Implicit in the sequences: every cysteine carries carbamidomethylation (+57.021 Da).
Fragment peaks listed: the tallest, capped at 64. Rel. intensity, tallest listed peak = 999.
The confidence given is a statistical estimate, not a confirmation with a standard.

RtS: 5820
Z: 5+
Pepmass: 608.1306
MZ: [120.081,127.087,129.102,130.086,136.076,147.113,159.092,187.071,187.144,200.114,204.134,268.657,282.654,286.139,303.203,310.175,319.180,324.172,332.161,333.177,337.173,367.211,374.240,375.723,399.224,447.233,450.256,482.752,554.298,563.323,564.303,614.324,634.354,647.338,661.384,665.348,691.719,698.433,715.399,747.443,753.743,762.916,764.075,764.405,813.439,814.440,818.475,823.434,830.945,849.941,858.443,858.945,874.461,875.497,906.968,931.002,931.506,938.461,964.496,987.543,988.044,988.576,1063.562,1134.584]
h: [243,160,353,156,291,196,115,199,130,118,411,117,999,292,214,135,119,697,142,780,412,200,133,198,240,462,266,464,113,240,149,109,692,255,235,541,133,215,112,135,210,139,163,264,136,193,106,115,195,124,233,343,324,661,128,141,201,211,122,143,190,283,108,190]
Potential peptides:
  (carb)-RHINTIDAVLISHSDPVHLGALPYAVGK - 0.90
Error: -4.6 ppm
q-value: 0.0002
Protein match: Cleavage and polyadenylation specificity factor subunit 2 (LOC113492478, A0A7E5VBS3)
Position in protein: 50-77
Protein's organism: Trichoplusia ni
Observed mass: 3035.617 Da
Order taken from the database: H13-D15, P23-Y24
Annotated peaks:
m/z 147.11: y_1+
m/z 204.13: y_2+
m/z 303.20: y_3+
m/z 374.24: y_4+
m/z 634.35: y_6+
m/z 747.44: y_7+
m/z 818.48: y_8+
m/z 875.50: y_9+
m/z 988.58: y_10+
m/z 563.32: y_11++
m/z 661.38: y_13++
m/z 830.95: y_16++
m/z 554.30: y_16+++
m/z 874.46: y_17++
m/z 931.00: y_18++
m/z 987.54: y_19++
m/z 691.72: y_20+++
m/z 715.40: y_21+++
m/z 753.74: y_22+++
m/z 200.11: b_1+
m/z 337.17: b_2+
m/z 450.26: b_3+
m/z 564.30: b_4+
m/z 282.65: b_4++
m/z 665.35: b_5+
m/z 333.18: b_5++
m/z 447.23: b_7++
m/z 964.50: b_8+
m/z 482.75: b_8++
m/z 1063.56: b_9+
m/z 858.44: b_15++
m/z 906.97: b_16++
m/z 764.08: b_21+++
m/z 129.10: y_1-H2O+
m/z 130.09: y_1-NH3+
m/z 647.34: b_5-H2O+
m/z 324.17: b_5-H2O++
m/z 187.07: int. DA
m/z 286.14: int. DAV
m/z 332.16: int. PYA
m/z 399.22: int. IDAV
m/z 136.08: immonium Y
m/z 764.41: b_21+++ 13C
m/z 858.95: b_15++ 13C
m/z 931.51: y_18++ 13C
m/z 988.04: y_19++ 13C

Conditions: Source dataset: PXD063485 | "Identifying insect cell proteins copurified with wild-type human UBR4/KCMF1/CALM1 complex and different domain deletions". Source organism: Trichoplusia ni. Recorded for this sample: strain: High Five cells; material: purified recombinant human UBR4/KCMF1/CALM1 complex with copurified insect proteins; extract: HisTrap affinity and size-exclusion purification. The enzyme used for digestion was trypsin. Which instrument and fragmentation? Orbitrap Exploris 480 and HCD.